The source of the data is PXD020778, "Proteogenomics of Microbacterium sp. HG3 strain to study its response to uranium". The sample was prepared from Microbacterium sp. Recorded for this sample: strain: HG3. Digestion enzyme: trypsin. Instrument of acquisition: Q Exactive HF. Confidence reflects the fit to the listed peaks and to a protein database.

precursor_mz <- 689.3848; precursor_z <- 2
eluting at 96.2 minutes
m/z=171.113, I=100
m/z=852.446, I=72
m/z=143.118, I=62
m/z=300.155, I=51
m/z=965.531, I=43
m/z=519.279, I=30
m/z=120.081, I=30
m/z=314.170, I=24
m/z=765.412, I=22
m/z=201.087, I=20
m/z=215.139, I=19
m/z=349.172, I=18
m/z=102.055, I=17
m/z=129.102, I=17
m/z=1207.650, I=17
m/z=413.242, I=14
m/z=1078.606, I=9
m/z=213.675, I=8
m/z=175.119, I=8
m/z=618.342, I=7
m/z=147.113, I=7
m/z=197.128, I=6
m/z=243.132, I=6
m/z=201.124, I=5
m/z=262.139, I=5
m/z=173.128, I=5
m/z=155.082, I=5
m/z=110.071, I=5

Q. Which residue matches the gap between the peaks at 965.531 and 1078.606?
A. Peak-to-peak difference 113.075; matches leucine or isoleucine (L/I), residue mass 113.084.

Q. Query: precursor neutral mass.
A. It is 1376.755 Da, since (m/z − 1.00728) × 2 gives that value.

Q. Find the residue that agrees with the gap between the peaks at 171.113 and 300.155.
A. The two peaks differ by 129.042; this matches glutamate (E), residue mass 129.043.

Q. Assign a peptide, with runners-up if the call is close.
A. VAELLSFVGLSDK (0.99)

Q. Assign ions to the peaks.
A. 102.055 immonium E, 120.081 immonium F, 129.102 y1-18, 143.118 a2, 147.113 y1, 171.113 b2, 173.128 LS-28 internal, 201.087 AE internal, 201.124 LS internal, 215.139 EL-28 internal, 243.132 EL internal, 262.139 y2, 300.155 b3, 314.170 AEL internal, 349.172 y3, 413.242 b4, 519.279 y5, 618.342 y6, 765.412 y7, 852.446 y8, 965.531 y9, 1078.606 y10, 1207.650 y11

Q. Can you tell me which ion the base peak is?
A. The annotation at m/z 171.113 is b2, which stands for the first 2 residues (VA), charge 1+.

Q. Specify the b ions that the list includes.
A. b2, b3 and b4.

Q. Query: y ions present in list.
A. y1, y2, y3, y5, y6, y7, y8, y9, y10 and y11.